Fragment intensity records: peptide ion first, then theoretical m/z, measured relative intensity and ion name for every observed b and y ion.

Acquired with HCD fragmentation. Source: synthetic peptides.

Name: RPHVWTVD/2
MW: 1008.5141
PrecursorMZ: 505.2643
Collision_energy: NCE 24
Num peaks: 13
134.045 7 y1
233.113 41 y2
254.161 40 b2
334.161 12 y3
338.688 20 b5^2
389.211 100 b6^2
391.220 10 b3
438.746 45 b7^2
490.288 31 b4
520.240 9 y4
676.368 34 b5
756.367 16 y6
777.415 69 b6

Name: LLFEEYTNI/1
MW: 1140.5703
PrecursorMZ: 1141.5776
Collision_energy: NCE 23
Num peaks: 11
246.145 8 y2
347.193 8 y3
503.286 14 b4
510.256 16 y4
632.329 44 b5
639.298 11 y5
768.341 8 y6
795.392 100 b6
896.440 61 b7
915.409 14 y7
1010.483 42 b8

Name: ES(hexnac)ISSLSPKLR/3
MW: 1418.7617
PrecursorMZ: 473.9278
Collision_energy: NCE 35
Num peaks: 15
175.119 22 y1
257.179 4 y4^2
288.203 7 y2
300.695 11 y5^2
357.237 5 y6^2
400.753 12 y7^2
416.298 4 y3
444.269 32 y8^2
500.811 8 y9^2
513.351 70 y4
600.383 92 y5
713.467 43 y6
800.499 55 y7
887.531 100 y8
1000.615 17 y9

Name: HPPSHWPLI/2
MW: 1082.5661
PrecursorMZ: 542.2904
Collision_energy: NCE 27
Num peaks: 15
132.102 9 y1
235.119 29 b2
245.186 9 y2
342.239 78 y3
371.675 35 b6^2
419.204 9 b4
420.201 51 b7^2
473.761 55 y8^2
476.743 47 b8^2
528.318 18 y4
556.263 30 b5
742.342 100 b6
849.462 15 y7
946.515 38 y8
952.479 3 b8

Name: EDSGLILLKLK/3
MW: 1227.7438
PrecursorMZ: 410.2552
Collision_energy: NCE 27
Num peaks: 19
147.113 11 y1
194.650 1 y3^2
245.077 4 b2
251.192 6 y4^2
260.197 17 y2
307.734 20 y5^2
364.276 36 y6^2
388.292 22 y3
389.130 2 b4
420.818 20 y7^2
449.328 45 y8^2
492.844 48 y9^2
501.376 70 y4
502.214 8 b5
550.358 10 y10^2
614.460 100 y5
727.544 39 y6
840.628 3 y7
897.650 3 y8

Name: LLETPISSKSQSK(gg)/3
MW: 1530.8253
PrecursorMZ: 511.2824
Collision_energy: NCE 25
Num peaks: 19
227.175 38 b2
261.156 12 y1
348.188 8 y2
356.218 7 b3
433.222 3 y7^2
457.266 7 b4
489.764 3 y8^2
538.291 100 y9^2
554.318 3 b5
563.278 4 y4
588.815 32 y10^2
636.346 4 b12^2
653.336 46 y11^2
691.373 3 y5
709.878 25 y12^2
778.405 8 y6
865.437 25 y7
978.521 3 y8
1075.574 11 y9

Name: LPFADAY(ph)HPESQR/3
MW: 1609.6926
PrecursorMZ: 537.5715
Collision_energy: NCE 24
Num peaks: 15
211.144 14 b2
308.656 17 y5^2
358.213 6 b3
390.210 3 y3
429.250 3 b4
498.205 8 b8^2
498.700 6 y7^2
534.219 14 y8^2
591.732 31 y9^2
616.305 17 y5
627.251 58 y10^2
700.785 100 y11^2
749.312 47 y12^2
753.364 3 y6
995.402 6 b8

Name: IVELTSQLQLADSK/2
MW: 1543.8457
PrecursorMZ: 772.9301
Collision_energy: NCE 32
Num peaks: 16
147.113 19 y1
213.160 100 b2
234.145 34 y2
342.202 74 b3
349.172 20 y3
420.209 33 y4
455.286 7 b4
533.293 41 y5
661.352 20 y6
774.436 41 y7
902.494 21 y8
989.526 66 y9
1090.574 77 y10
1203.658 46 y11
1332.701 57 y12
1431.769 7 y13

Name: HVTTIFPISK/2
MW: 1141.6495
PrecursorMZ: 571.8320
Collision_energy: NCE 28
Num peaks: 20
147.113 11 y1
234.145 31 y2
237.135 73 b2
338.182 5 b3
347.229 2 y3
350.195 3 b6^2
398.721 8 b7^2
439.230 3 b4
444.282 41 y4
498.779 1 b9^2
552.314 11 b5
591.350 14 y5
699.382 30 b6
704.434 6 y6
796.435 1 b7
805.482 10 y7
906.529 100 y8
909.519 7 b8
996.551 4 b9
1005.598 21 y9

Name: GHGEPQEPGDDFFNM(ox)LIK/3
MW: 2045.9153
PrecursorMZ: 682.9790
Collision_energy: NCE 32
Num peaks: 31
147.113 35 y1
195.088 27 b2
239.606 5 b5^2
252.109 14 b3
260.197 15 y2
303.635 15 b6^2
368.156 12 b7^2
373.281 8 y3
381.152 92 b4
391.217 2 y6^2
416.683 2 b8^2
464.752 2 y7^2
478.204 8 b5
520.316 7 y4
560.221 1 b11^2
606.263 55 b6
633.755 2 b12^2
634.359 26 y5
656.816 76 y11^2
735.306 100 b7
781.428 39 y6
837.828 2 b15^2
889.380 2 b9
928.496 19 y7
1004.407 2 b10
1043.523 15 y8
1119.434 6 b11
1158.550 6 y9
1215.571 16 y10
1266.502 3 b12
1312.624 20 y11